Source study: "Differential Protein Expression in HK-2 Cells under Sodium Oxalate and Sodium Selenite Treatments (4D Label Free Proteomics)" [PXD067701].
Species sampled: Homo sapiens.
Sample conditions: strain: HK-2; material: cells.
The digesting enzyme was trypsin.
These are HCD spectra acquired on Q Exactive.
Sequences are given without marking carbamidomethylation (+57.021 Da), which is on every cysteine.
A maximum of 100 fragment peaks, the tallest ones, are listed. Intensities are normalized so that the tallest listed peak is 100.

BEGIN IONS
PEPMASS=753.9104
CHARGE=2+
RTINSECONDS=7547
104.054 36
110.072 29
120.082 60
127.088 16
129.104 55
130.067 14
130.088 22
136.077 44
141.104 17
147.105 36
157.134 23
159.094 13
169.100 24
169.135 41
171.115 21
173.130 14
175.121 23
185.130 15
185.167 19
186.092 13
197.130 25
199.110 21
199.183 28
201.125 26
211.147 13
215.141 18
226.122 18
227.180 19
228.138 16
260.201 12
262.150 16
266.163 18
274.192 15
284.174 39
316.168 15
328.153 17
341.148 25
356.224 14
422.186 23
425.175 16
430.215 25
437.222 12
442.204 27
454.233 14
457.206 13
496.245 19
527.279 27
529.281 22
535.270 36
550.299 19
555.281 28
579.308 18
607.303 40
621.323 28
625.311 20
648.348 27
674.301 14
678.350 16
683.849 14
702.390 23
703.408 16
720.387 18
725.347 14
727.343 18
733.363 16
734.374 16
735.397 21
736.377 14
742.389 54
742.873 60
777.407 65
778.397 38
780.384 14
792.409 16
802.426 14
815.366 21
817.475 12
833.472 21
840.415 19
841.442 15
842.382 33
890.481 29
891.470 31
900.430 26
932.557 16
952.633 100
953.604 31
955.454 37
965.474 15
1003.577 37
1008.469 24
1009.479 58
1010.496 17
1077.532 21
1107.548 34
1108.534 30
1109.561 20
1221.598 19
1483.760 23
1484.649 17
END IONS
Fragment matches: 175.121 = y1; 274.192 = y2; 833.472 = y7; 932.557 = y8; 1003.577 = y9; 341.148 = b3; 702.390 = y6-H2O; 120.082 = imm. F; 136.077 = imm. Y
Possible peptides:
1. DPQYAVILAFDVR (30%)
Precursor neutral mass: 1505.806 Da